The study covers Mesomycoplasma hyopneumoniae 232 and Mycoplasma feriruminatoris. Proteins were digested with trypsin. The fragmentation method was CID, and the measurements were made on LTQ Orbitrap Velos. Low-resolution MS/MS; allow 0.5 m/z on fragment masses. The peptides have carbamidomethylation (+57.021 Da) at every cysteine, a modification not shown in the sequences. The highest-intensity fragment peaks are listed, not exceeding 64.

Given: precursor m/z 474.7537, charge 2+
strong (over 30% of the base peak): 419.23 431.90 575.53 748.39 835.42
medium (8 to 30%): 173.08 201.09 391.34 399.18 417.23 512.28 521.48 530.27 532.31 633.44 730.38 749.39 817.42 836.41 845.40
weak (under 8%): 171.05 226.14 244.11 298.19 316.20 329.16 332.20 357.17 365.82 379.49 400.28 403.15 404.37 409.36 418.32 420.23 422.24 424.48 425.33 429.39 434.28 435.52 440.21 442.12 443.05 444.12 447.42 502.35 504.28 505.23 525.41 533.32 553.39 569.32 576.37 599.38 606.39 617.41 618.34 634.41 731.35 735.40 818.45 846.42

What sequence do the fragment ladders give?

The precursor m/z of 474.7537 at charge 2+ translates to a neutral mass of 947.493 Da.

We read the y series from the C-terminus, starting from water plus a proton (19.018):
y ion 332.20: +313.18 = an unresolved gap
y ion 419.23: +87.03 = S
y ion 532.31: +113.08 = L/I
y ion 633.44: +101.13 = T
y ion 748.39: +114.95 = D
y ion 835.42: +87.03 = S
Whole peptide (MH+) minus the last y ion: 113.08 = L/I

b series, reading in from the N-terminus, initial value a proton (1.007):
b2 201.09: +200.08 = tentatively A + E, or L/I + S, or T + V, order unknown
b3 316.20: +115.11 = D
b4 417.23: +101.03 = T
b5 530.27: +113.04 = L/I
b6 617.41: +87.14 = S
MH+ less water exceeds the last b ion by 313.08, corresponding to an unresolved gap

Reading, N- to C-terminus: LSDTLS{313.18} (unresolved stretches are given as masses). Any L could be I.

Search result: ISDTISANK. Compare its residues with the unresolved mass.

ANK accounts for the 313.18 gap (calc. 313.175).
Its calculated mass is 947.492 Da, and the precursor gives 947.493.

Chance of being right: 0.99
Annotation: 173.08 is a2; 201.09 is b2; 244.11 is y2-NH3; 298.19 is b3-H2O; 316.20 is b3; 332.20 is y3; 399.18 is b4-H2O; 417.23 is b4; 419.23 is y4; 420.23 is y4 iso1; 512.28 is b5-H2O; 530.27 is b5; 532.31 is y5; 533.32 is y5 iso1; 599.38 is b6-H2O; 617.41 is b6; 633.44 is y6; 634.41 is y6 iso1; 730.38 is y7-H2O; 748.39 is y7; 749.39 is y7 iso1; 817.42 is y8-H2O; 835.42 is y8; 836.41 is y8 iso1